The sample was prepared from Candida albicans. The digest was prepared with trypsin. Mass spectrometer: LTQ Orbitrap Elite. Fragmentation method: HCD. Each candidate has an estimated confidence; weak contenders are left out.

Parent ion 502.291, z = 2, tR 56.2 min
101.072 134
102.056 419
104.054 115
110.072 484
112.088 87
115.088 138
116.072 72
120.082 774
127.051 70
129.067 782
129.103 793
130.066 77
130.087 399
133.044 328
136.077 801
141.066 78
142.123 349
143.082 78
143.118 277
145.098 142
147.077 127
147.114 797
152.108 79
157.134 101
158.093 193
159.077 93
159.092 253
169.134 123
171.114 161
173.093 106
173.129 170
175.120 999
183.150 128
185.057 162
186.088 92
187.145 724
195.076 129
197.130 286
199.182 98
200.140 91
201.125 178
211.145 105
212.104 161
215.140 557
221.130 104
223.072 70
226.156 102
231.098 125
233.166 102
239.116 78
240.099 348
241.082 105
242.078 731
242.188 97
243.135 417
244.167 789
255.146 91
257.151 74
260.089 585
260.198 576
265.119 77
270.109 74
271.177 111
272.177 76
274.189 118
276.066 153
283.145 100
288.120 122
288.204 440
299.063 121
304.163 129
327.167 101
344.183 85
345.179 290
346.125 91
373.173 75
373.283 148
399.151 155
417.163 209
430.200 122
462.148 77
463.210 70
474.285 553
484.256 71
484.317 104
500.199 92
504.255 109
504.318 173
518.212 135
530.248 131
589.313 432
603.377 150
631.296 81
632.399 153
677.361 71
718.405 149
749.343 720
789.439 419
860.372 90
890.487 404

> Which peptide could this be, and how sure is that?
ITADTEILK
Certainty: 99%

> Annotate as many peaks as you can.
m/z 147.114: y1
m/z 129.103: y1-H2O
m/z 187.145: a2
m/z 260.198: y2
m/z 215.140: b2
m/z 102.056: imm E
m/z 789.439: y7
m/z 890.487: y8
m/z 130.087: y1-NH3
m/z 197.130: b2-H2O
m/z 417.163: int. ADTE
m/z 603.377: y5
m/z 718.405: y6
m/z 373.283: y3
m/z 288.120: int. TAD
m/z 484.317: y4-H2O
m/z 242.188: y2-H2O
m/z 346.125: int. DTE
m/z 344.183: int. TEI
m/z 631.296: b6
m/z 270.109: int. TAD-H2O